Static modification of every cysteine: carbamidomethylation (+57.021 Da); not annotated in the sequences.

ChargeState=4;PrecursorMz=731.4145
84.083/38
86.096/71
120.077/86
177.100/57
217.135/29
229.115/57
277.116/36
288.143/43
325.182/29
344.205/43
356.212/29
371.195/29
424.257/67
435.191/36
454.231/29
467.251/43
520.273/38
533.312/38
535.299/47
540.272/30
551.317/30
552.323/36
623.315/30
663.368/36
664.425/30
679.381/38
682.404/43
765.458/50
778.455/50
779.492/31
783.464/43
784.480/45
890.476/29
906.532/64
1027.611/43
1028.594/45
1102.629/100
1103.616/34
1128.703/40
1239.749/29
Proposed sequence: KLTPELTPFVLFTGFEPVQVQQYIK
Probability: 0.90
Molecular formula: C141H216N30O37
Calculated monoisotopic mass: 2921.5943 Da
Precursor error: +11.8 ppm
Source protein: PAX-interacting protein 1 (PAXIP1, Q6ZW49)
Protein positions: 860-884
Neutral mass: 2921.629 Da
Marked peaks: immonium L/I (86.096); int. PVQV (424.257); int. TGFE (435.191); int. EPVQ (454.231); y4-H2O (533.312); y4 (551.317); y5 (679.381); b6 (682.404); b7-H2O (765.458); y6 (778.455); b7 (783.464); y15-NH3++ (890.476); y9 (1102.629); b11 (1239.749)

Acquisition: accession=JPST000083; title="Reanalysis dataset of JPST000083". Sample: Homo sapiens. iPSC protein digest analysed without prefractionation on a two-meter monolithic silica C18 capillary column coupled to a TripleTOF 5600; data searched with ProteinPilot, X!Tandem and Comet against UniProt/Swiss-Prot human. Conditions of this sample: strain: 414C2 induced pluripotent stem cell line; material: cells. Protein digestion was performed with trypsin. Analysis was carried out on TripleTOF 5600.